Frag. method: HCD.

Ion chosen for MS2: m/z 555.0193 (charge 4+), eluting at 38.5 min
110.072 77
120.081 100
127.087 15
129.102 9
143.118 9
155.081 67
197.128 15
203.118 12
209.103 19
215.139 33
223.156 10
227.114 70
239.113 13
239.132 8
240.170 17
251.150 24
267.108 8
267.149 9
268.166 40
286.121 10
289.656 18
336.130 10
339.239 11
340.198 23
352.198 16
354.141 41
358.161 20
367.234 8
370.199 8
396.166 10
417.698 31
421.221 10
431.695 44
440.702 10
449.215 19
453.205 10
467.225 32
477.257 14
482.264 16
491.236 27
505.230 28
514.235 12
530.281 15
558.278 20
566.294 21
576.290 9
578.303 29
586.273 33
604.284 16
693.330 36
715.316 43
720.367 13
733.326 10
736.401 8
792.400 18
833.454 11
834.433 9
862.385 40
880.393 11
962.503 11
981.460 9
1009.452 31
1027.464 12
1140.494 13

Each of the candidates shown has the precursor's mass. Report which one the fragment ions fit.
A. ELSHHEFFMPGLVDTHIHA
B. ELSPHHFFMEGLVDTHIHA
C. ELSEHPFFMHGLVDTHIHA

Final answer: A, ELSHHEFFMPGLVDTHIHA. The counts of b and y ions that match are 17 for A, 9 for B and 9 for C.

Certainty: very high, 99%
Annotation:
ion	m/z
imm. F	120.081
imm. H	110.072
y2	227.114
int. PG	155.081
b7-H2O 2+	431.695
b6-H2O	715.316
int. DTH	354.141
int. PGL	268.166
b7-H2O	862.385
y6	693.330
a2	215.139
b5-H2O	586.273
b4	467.225
b8-H2O	1009.452
y5	578.303
b8-H2O 2+	505.230
int. HI	251.150
y3	340.198
b6-H2O 2+	358.161
b4-H2O	449.215
y2-H2O	209.103
y7	792.400
y5 2+	289.656
b5	604.284
int. THI	352.198
int. PGLVD	482.264
y10 2+	530.281
int. PG-CO	127.087
y4	477.257
int. TH	239.113
b9-H2O	1140.494
b8 2+	514.235
b8	1027.464
b7	880.393
y9	962.503
int. DTH-H2O	336.130
int. MPG	286.121
int. HI-CO	223.156
b6	733.326
b7 2+	440.702
a5	576.290
y4 2+	239.132
int. PGLV	367.234
int. HE	267.108